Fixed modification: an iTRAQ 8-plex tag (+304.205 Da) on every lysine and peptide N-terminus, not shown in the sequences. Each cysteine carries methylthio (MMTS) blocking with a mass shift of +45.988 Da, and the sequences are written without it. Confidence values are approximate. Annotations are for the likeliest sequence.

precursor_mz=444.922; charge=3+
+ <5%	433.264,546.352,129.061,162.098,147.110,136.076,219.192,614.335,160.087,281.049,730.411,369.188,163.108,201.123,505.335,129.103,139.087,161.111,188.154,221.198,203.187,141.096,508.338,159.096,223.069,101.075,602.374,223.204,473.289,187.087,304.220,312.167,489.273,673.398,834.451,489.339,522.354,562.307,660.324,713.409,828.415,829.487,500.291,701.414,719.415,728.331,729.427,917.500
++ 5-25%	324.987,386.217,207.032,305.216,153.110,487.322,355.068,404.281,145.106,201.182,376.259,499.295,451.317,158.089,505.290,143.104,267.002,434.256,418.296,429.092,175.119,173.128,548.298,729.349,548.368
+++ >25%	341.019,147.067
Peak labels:
* 386.22 = y3
* 487.32 = b2-18
* 404.28 = b1
* 499.30 = y4
* 175.12 = y1
* 729.35 = y6
* 614.34 = y5
* 369.19 = y3-17
* 505.34 = b2
* 834.45 = b5
* 828.42 = y7
* 701.41 = b4-18
* 719.42 = b4
Suggested sequence: VTVDDLPNR (confidence 0.90)
PTMs: only the fixed ones | Molecular formula: C50[13C]7H97N16[15N]O19 | Monoisotopic mass: 1331.7352 Da | Intensity explained: 15% | Species: Homo sapiens | Measured neutral mass: 1331.744 Da

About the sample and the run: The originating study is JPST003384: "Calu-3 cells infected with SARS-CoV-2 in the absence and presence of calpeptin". Derived from Homo sapiens. Cell lysate proteins digested and fractionated (apparently cation exchange, CEX fractions); 85 min LC gradient on a TripleTOF 5600. Experimental condition: strain: Calu-3; material: cells. The proteins had been digested by trypsin. Recorded on TripleTOF 5600.